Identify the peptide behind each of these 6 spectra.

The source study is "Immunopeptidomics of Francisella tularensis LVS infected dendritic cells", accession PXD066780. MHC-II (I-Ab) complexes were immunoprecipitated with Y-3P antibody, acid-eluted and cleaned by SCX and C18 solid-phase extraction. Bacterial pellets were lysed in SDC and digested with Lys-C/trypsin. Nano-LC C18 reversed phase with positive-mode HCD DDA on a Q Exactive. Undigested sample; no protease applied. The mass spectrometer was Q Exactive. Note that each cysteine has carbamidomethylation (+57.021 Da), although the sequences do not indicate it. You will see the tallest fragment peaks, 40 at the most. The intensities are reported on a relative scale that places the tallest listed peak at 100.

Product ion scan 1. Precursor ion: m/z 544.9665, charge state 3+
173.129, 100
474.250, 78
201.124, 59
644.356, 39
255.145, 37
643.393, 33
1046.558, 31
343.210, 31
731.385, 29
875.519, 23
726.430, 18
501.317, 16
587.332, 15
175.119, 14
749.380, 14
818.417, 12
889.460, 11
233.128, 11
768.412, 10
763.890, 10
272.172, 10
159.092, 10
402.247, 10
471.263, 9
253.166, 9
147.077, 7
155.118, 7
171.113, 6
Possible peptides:
* IRLPYTASSGLMAPR	0.99
Calculated mass: 1631.8817 Da; From protein: V-type proton ATPase subunit S1 (Atp6ap1, Q9R1Q9); Order not shown by the fragments: I1-Y5
Marked peaks: y_1 +R (175.119), y_2 +P (272.172), y_3 +A (343.210), y_4 +M (474.250), y_5 +L (587.332), y_6 +G (644.356), y_7 +S (731.385), y_8 +S (818.417), y_9 +A (889.460), b_5 (643.393), b_10 (1046.558), y_2-17 (255.145), b_2-17 (253.166), b_6-18 (726.430), int. GL (171.113)

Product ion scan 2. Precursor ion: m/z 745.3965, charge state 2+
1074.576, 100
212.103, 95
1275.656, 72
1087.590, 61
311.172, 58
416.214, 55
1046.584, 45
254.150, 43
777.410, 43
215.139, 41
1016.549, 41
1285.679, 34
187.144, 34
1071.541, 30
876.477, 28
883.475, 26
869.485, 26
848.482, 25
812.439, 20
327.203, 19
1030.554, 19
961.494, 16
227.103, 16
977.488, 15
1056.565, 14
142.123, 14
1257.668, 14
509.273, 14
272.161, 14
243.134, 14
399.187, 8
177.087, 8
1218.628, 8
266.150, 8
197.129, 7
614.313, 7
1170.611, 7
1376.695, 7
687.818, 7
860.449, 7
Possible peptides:
* LTGMAFRVPTPNVS	0.99
Calculated mass: 1488.7759 Da; Order not shown by the fragments: P9-T10, P11-N12, V13-S14
Marked peaks: y_4 (416.214), y_6 +PT (614.313), y_8 +RV (869.485), y_9 +F (1016.549), y_10 +A (1087.590), y_11 +M (1218.628), y_12 +G (1275.656), y_13 +T (1376.695), b_2 +LT (215.139), b_3 +G (272.161), b_7 (777.410), b_8 +V (876.477), b_10 +PT (1074.576), b_12 +PN (1285.679), y_4-17 (399.187), b_2-18 (197.129), b_3-18 (254.150), b_10-18 (1056.565), a_2 (187.144), a_8 (848.482), a_10 (1046.584), int. PN (212.103), int. PNV (311.172), int. PTPNV (509.273)

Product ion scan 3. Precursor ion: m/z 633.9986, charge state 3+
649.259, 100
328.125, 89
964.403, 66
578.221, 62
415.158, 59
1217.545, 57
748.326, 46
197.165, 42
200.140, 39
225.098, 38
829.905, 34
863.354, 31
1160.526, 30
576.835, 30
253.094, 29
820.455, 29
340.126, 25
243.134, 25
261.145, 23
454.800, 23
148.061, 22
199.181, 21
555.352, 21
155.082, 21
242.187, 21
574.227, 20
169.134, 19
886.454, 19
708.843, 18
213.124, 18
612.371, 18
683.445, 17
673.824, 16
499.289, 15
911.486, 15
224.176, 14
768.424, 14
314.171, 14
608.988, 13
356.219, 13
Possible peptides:
* KLLEAKGPVTDVAYSHDG	0.99
Calculated mass: 1898.9738 Da; From protein: WD repeat-containing protein 1 (Wdr1, O88342); Order not shown by the fragments: L3-E4, P8-V9, H16-G18
Marked peaks: y_3 +HDG (328.125), y_4 +S (415.158), y_5 +Y (578.221), y_6 +A (649.259), y_7 +V (748.326), y_8 +D (863.354), y_9 +T (964.403), y_11 +PV (1160.526), y_12 +G (1217.545), y_14^2+ +AK (708.843), y_16^2+ +LE (829.905), y_17^2+ +L (886.454), b_2 +KL (242.187), b_5 +LEA (555.352), b_6 +K (683.445), b_11^2+ (576.835), b_2-18 (224.176), b_3-18^2+ (169.134), int. GP (155.082), int. AK (200.140), int. SH (225.098), int. LE (243.134), int. HD (253.094), int. LEA (314.171), int. SHD (340.126), int. LLE (356.219)

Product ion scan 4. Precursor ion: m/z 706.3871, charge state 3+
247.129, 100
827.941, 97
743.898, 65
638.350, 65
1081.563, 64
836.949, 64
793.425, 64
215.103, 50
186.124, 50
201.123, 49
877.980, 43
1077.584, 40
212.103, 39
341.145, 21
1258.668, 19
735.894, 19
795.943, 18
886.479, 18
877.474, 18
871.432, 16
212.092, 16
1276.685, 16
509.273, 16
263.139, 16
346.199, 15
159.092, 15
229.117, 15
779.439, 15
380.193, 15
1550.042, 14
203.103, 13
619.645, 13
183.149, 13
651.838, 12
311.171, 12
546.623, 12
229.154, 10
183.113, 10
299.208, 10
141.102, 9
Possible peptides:
* GKLTGM(+15.99)AFRVPTPNVSVVDL	0.90
Calculated mass: 2116.1351 Da; Order not shown by the fragments: G1-K2, T4-V10, P11-T12, P13-N14, D19-L20
Marked peaks: y_2 +DL (247.129), y_3 +V (346.199), b_2 +GK (186.124), b_3 +L (299.208), b_10 (1077.584), b_12^2+ +PT (638.350), b_14^2+ +PN (743.898), b_15^2+ +V (793.425), b_16^2+ +S (836.949), b_17^2+ +V (886.479), y_2-18 (229.117), b_3-18^2+ (141.102), b_12-17 (1258.668), b_16-18^2+ (827.941), b_17-18^2+ (877.474), b_17-17^2+ (877.980), int. PN (212.103), int. VD (215.103), int. PNV (311.171), int. PTPNV (509.273)

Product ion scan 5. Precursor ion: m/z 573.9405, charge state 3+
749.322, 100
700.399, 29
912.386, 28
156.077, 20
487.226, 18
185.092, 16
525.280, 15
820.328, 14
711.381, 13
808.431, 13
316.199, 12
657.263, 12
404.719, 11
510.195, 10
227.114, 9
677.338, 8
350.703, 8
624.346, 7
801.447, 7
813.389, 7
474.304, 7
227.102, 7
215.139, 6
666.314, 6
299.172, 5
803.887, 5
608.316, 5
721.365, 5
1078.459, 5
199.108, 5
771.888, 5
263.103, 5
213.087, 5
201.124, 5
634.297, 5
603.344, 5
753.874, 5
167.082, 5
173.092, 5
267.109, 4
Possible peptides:
* RSNEFDYPSVGQLAH	0.99
Calculated mass: 1718.8012 Da; From protein: Integrin beta-2 (Itgb2, P11835); Order not shown by the fragments: R1-E4, G11-L13
Marked peaks: y_1 +H (156.077), y_2 +A (227.114), y_5 +GQL (525.280), y_6 +V (624.346), y_7 +S (711.381), y_8 +P (808.431), y_8^2+ (404.719), b_4 (487.226), b_5 +F (634.297), b_6 +D (749.322), b_7 +Y (912.386), b_9-18 (1078.459), int. PS-18 (167.082), int. PS (185.092), int. FD (263.103), int. GQL (299.172)

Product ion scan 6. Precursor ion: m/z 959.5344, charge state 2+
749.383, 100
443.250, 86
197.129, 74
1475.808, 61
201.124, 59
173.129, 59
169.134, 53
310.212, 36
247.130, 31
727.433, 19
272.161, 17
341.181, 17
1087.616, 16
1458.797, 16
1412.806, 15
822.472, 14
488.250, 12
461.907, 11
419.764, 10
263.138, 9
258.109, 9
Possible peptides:
* SIASFKDPKISTSLPVLD	0.90
Calculated mass: 1917.0459 Da; From protein: Plastin-2 (Lcp1, Q61233); Order not shown by the fragments: S1-I2, S4-F5, K6-D7, P8-I10, S11-L14, P15-V16, L17-D18
Marked peaks: y_2 +LD (247.130), y_4 +PV (443.250), y_13 (1412.806), b_2 +SI (201.124), b_3 +A (272.161), b_7 (749.383), b_10 +PKI (1087.616), b_14 (1475.808), b_4-18 (341.181), b_5-18 (488.250), b_14-17 (1458.797), a_2 (173.129), int. PV-28 (169.134), int. PV (197.129), int. LPV (310.212)